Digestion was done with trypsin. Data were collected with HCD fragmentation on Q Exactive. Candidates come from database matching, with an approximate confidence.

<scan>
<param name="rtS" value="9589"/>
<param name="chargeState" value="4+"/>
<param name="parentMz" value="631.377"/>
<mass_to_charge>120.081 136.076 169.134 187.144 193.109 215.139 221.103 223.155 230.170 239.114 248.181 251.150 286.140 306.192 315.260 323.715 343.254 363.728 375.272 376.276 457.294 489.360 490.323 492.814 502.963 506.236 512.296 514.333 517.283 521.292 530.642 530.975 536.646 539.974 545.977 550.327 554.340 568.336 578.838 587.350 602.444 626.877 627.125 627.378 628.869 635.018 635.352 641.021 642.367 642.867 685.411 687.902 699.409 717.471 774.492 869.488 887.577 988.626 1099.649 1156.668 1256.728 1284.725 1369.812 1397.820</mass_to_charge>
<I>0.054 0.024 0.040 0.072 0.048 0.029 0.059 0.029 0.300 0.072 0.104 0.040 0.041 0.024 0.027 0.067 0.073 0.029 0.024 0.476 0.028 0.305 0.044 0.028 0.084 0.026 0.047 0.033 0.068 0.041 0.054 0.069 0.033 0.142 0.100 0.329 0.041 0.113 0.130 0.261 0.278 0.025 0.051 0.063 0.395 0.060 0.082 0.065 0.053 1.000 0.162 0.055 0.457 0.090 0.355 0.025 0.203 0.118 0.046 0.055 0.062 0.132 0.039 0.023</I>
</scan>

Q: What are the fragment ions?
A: 120.08 imm(F), 187.14 int. TL-28, 215.14 int. TL, 221.10 int. HT-18, 223.16 int. LH-28, 230.17 tag ion, 239.11 int. HT, 251.15 int. LH, 286.14 int. LGD, 315.26 a1, 323.72 b3^2, 343.25 b1, 363.73 b4-17^2, 376.28 y1, 457.29 b6^2, 489.36 y2, 490.32 b2, 492.81 b7^2, 512.30 b12^3, 545.98 b13^3, 550.33 b8^2, 554.34 y8-18^2, 578.84 b9^2, 602.44 y3, 626.88 parent-18^4, 627.13 parent-17^4, 627.38 parent-17^4 M+1, 641.02 b16^3, 642.87 b10^2, 699.41 b11^2, 717.47 y4, 774.49 y5, 887.58 y6, 988.63 y7, 1099.65 b8, 1156.67 b9, 1256.73 a10, 1284.73 b10, 1369.81 a11, 1397.82 b11

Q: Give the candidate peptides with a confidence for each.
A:
1. (tmt)-LFRPVAADGQLHTLGDLLK(tmt) | very high, 99%

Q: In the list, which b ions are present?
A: b1, b2, b3, b6, b7, b8, b9, b10, b11, b12, b13 and b16.